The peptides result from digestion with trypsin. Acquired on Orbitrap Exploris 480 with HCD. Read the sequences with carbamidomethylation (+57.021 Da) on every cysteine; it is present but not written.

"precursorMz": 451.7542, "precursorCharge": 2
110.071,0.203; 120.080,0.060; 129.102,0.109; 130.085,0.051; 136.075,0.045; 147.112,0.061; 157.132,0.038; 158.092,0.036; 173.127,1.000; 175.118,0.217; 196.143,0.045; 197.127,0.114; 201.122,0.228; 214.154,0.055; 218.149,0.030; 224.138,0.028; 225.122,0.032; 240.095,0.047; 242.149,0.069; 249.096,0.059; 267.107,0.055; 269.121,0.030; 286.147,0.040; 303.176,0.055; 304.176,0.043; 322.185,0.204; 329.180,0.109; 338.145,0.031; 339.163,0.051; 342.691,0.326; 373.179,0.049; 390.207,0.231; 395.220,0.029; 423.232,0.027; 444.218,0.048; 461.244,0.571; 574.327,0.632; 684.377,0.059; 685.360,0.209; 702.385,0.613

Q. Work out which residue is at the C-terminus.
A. Arginine (R).

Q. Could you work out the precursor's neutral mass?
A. 901.494 Da, obtained as 2 × (m/z − 1.00728).

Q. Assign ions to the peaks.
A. 175.118 [y1 +R], 303.176 [y2 +Q], 390.207 [y3 +S], 461.244 [y4 +A], 574.327 [y5 +L], 702.385 [y6 +Q], 201.122 [b2 +SL], 329.180 [b3 +Q], 158.092 [y1-NH3], 286.147 [y2-NH3], 373.179 [y3-NH3], 444.218 [y4-NH3], 684.377 [y6-H2O], 685.360 [y6-NH3], 342.691 [y6-H2O^2+], 173.127 [a2], 214.154 [internal-LQ-CO], 242.149 [internal-LQ]

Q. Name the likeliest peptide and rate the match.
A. SLQLASQR
Confidence: firm, 99%

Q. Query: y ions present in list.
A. y1, y2, y3, y4, y5 and y6.

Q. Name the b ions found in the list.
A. b2 and b3.